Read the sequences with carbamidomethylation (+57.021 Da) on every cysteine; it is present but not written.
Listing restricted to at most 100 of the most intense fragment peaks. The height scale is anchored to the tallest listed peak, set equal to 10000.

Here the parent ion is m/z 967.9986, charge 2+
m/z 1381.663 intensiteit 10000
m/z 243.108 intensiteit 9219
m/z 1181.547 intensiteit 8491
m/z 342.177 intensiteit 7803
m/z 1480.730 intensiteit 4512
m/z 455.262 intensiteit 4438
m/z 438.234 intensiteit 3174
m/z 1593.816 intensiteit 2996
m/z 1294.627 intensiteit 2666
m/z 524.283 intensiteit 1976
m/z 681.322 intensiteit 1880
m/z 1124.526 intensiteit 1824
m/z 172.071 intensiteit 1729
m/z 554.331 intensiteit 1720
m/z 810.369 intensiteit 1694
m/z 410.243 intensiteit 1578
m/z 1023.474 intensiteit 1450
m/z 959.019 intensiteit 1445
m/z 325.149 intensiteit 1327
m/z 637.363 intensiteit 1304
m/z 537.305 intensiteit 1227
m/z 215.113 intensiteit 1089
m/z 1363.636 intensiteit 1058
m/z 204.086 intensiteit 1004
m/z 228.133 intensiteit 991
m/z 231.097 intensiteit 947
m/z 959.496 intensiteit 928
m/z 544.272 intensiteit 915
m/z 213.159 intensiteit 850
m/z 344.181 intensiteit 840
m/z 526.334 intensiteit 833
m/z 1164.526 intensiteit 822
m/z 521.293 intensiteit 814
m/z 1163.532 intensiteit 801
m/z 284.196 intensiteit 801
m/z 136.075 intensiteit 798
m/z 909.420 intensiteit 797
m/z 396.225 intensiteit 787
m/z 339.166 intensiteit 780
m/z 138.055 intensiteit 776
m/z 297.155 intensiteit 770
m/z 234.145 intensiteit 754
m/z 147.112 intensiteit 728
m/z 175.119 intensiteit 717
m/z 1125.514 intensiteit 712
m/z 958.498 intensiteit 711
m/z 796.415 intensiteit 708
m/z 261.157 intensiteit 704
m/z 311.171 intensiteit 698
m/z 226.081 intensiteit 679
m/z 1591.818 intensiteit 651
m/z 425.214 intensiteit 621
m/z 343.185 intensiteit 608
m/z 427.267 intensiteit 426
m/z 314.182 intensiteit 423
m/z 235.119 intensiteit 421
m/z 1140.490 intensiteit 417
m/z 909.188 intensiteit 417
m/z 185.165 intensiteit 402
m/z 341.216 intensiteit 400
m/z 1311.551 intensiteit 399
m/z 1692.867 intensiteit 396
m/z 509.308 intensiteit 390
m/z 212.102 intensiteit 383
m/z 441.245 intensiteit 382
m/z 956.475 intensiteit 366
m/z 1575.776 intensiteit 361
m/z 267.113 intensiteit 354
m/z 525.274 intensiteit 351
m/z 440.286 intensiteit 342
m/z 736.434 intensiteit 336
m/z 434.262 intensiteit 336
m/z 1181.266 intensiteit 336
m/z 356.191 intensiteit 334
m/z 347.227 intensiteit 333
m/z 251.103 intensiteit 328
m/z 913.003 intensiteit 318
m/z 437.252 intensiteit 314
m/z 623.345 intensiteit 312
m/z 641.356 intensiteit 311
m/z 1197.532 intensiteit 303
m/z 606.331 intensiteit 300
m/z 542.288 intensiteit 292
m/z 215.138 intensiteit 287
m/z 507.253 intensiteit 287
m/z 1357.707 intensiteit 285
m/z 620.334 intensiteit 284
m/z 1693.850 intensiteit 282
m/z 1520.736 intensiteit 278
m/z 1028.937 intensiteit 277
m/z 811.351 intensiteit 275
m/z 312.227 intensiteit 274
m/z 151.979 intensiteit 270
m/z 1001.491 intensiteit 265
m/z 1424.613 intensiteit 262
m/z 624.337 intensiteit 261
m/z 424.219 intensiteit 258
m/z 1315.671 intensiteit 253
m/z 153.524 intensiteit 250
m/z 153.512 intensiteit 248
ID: NGAVLVSLGTNVECSSLSK - 99%
Calculated monoisotopic mass: 1933.9779 Da
Explained intensity: 71%
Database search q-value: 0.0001
Protein match: UDP-glucuronosyltransferase (PSYICH_LOCUS2953, A0A9P0CLC4)
Location: 279-297
Protein's organism: Psylliodes chrysocephalus
Order not shown by the fragments: N1-G2, N11-V12
Assignments: 147.112 y1 +K | 234.145 y2 +S | 347.227 y3 +L | 434.262 y4 +S | 521.293 y5 +S | 681.322 y6 +C | 810.369 y7 +E | 1023.474 y9 +NV | 1124.526 y10 +T | 1181.547 y11 +G | 1294.627 y12 +L | 1381.663 y13 +S | 1480.730 y14 +V | 1593.816 y15 +L | 1692.867 y16 +V | 172.071 b2 +NG | 243.108 b3 +A | 342.177 b4 +V | 455.262 b5 +L | 554.331 b6 +V | 641.356 b7 +S | 1163.532 y11-H2O | 1164.526 y11-NH3 | 1363.636 y13-H2O | 226.081 b3-NH3 | 325.149 b4-NH3 | 437.252 b5-H2O | 438.234 b5-NH3 | 537.305 b6-NH3 | 623.345 b7-H2O | 624.337 b7-NH3 | 736.434 b8-H2O | 215.113 a3 | 314.182 a4 | 427.267 a5 | 526.334 a6 | 185.165 VL-CO internal | 213.159 VL internal | 228.133 GAV internal | 284.196 AVL internal | 312.227 VLV internal | 341.216 GAVL internal

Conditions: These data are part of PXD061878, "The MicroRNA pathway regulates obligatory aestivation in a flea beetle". The sample originates from Psylliodes chrysocephalus. The sample: material: whole body, adult females (pool of 4). The digesting enzyme was trypsin. Instrument: Q Exactive; fragmentation: HCD.